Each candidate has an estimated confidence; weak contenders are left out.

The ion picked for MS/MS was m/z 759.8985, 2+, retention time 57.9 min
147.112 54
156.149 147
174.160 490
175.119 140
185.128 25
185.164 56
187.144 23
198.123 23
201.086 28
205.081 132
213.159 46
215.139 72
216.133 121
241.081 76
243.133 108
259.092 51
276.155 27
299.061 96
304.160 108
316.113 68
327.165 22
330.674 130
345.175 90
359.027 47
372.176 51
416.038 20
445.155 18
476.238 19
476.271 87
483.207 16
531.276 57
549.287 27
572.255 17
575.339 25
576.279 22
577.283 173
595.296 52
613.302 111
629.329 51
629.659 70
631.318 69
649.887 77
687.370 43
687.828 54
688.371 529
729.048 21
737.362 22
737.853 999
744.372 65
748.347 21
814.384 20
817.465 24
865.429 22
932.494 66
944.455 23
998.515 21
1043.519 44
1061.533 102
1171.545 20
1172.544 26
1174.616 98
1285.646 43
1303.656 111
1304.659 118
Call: SKQ[+0.9840]LEDELVSLQ[+0.9840]K
ID confidence: high, 99%
Other contenders: none close
PTMs: deamidation on Q3 and deamidation on Q12
Chemical formula: C65H111N15O26
Calculated monoisotopic mass: 1517.7825 Da
Measured neutral mass: 1517.782 Da
Explained peaks: {"y1": 147.11, "y2": 276.16, "y4": 476.27, "y5": 575.34, "y7": 817.47, "y8": 932.49, "y9": 1061.53, "y9 2+": 531.28, "y10": 1174.62, "y11": 1303.66, "b2": 216.13, "b3": 345.18, "b8": 944.46, "b9": 1043.52, "y11-H2O": 1285.65, "b2-H2O": 198.12, "b3-H2O": 327.17, "y11 iso1": 1304.66}

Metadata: The sample was obtained from Ovis aries. Residue (~10 mg) demineralised in EDTA, GuHCl denaturation, TCEP/CAA reduction/alkylation, SP3 bead clean-up, trypsin digestion, StageTip purification; nanoLC C18 (HSS T3) DDA HCD on Orbitrap. Recorded for this sample: material: food residue from copper-alloy cauldron; setting: archaeological burial context; site: Inozemtsevo cauldron. Cleaved with trypsin. Measurements were performed with Q Exactive as the instrument.